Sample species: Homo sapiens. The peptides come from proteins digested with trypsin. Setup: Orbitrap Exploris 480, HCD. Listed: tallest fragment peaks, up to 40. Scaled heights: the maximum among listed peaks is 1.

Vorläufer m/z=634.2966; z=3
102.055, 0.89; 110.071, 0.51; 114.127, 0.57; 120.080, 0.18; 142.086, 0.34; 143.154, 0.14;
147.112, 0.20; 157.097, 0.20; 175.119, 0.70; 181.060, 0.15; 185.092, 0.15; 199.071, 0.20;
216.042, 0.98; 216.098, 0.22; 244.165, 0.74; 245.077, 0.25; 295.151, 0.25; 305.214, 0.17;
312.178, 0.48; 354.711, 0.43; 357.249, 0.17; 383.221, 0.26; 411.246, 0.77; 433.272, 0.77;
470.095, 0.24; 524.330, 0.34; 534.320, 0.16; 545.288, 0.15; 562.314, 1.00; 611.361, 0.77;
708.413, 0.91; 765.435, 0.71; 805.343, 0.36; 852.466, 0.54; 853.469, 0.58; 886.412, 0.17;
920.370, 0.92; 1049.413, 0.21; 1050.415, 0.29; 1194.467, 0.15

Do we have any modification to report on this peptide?
Yes, specifically a TMTpro tag on the N-terminus and phosphorylation on Y3.

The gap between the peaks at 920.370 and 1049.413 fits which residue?
A residue mass of 129.043, that of glutamate (E), matches the observed gap of 129.043.

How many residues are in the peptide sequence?
The peptide is 13 residues long.

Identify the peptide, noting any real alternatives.
1) [TMTpro]-QEY[Phospho]DESGPSIVHR - confident, 99%

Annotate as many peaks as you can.
m/z 562.314: b2
m/z 216.042: imm. Y(ph)
m/z 920.370: b4
m/z 708.413: y6
m/z 102.055: imm. E
m/z 411.246: y3
m/z 611.361: y5
m/z 433.272: b1
m/z 765.435: y7
m/z 175.119: y1
m/z 853.469: y8 isotope
m/z 852.466: y8
m/z 110.071: imm. H
m/z 312.178: y2
m/z 354.711: y6++
m/z 805.343: b3
m/z 524.330: y4
m/z 383.221: y7++
m/z 245.077: internal DE
m/z 295.151: y2-NH3
m/z 1049.413: b5
m/z 157.097: internal PS-CO
m/z 305.214: whole tag
m/z 534.320: a2
m/z 185.092: internal PS
m/z 545.288: b2-NH3

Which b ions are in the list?
b1, b2, b3, b4 and b5.

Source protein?
Actin, cytoplasmic 2 (ACTG1, P63261), residues 360 to 372; number of other genes with the same peptide: 6.